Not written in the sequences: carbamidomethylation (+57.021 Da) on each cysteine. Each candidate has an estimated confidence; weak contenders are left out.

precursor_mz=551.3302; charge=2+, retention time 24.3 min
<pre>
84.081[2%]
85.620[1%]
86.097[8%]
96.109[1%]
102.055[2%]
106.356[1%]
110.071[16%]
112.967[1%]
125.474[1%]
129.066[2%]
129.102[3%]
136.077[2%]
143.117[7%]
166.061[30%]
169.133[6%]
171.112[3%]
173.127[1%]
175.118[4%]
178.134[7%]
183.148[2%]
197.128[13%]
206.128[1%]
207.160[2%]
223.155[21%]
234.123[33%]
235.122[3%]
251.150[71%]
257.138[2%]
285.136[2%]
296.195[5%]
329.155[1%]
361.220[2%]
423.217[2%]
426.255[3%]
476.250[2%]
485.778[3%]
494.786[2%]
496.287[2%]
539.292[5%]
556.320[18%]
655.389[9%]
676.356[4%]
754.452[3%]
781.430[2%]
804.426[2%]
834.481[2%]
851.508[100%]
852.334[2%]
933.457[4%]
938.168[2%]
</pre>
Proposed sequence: HIVAKYKSR, probability 45%
Precursor neutral mass: 1100.646 Da
Assignments: 84.081 = imm(K-NH3); 86.097 = imm(L/I); 110.071 = imm(H); 136.077 = imm(Y); 143.117 = VA-CO internal; 171.112 = VA internal; 175.118 = y_1; 223.155 = a_2; 251.150 = b_2; 426.255 = y_7²⁺; 834.481 = y_7-NH3; 851.508 = y_7

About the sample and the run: Material from Aspergillus brasiliensis CBS 101740 was analysed. Shotgun proteomics compared Aspergillus brasiliensis conidia exposed to a high-fluence pulsed-light treatment (xenon lamp) with untreated conidia, to assess molecular alterations such as oxidative damage. Four biological replicates per condition, label-free. The proteins were cleaved with trypsin. Instrument: Q Exactive HF.